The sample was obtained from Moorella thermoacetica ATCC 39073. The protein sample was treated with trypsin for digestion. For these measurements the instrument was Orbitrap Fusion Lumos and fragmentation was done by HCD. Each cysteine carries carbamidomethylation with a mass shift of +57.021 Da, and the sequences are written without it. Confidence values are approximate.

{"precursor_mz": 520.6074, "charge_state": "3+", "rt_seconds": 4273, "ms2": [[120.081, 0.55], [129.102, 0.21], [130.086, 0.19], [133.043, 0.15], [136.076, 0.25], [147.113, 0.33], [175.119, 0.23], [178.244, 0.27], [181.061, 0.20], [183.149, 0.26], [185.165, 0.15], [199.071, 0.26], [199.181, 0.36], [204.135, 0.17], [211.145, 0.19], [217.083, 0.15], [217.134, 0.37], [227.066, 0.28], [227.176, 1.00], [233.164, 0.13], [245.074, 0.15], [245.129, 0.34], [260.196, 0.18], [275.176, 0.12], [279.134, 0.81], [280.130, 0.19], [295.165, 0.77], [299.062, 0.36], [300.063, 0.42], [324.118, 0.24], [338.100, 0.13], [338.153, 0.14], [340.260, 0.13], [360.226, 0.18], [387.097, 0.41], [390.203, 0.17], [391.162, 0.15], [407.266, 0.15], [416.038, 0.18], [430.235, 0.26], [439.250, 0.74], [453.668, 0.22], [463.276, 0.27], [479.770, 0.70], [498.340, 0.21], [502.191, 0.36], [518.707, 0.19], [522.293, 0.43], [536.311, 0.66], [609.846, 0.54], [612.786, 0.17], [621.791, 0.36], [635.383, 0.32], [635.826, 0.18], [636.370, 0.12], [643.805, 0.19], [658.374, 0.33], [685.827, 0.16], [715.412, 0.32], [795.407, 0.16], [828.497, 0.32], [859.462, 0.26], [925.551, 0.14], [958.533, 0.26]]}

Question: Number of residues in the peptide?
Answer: 14 amino acid residues.

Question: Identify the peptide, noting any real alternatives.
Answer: EDPFIVLDRDGVGK
Match confidence: 99%

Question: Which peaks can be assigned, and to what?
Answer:
- 147.113: y1+
- 204.135: y2+
- 360.226: y4+
- 859.462: y8+
- 430.235: y8++
- 958.533: y9+
- 479.770: y9++
- 536.311: y10++
- 609.846: y11++
- 658.374: y12++
- 439.250: y12+++
- 245.074: b2+
- 129.102: y1-H2O+
- 130.086: y1-NH3+
- 227.066: b2-H2O+
- 324.118: b3-H2O+
- 217.083: a2+
- 120.081: imm F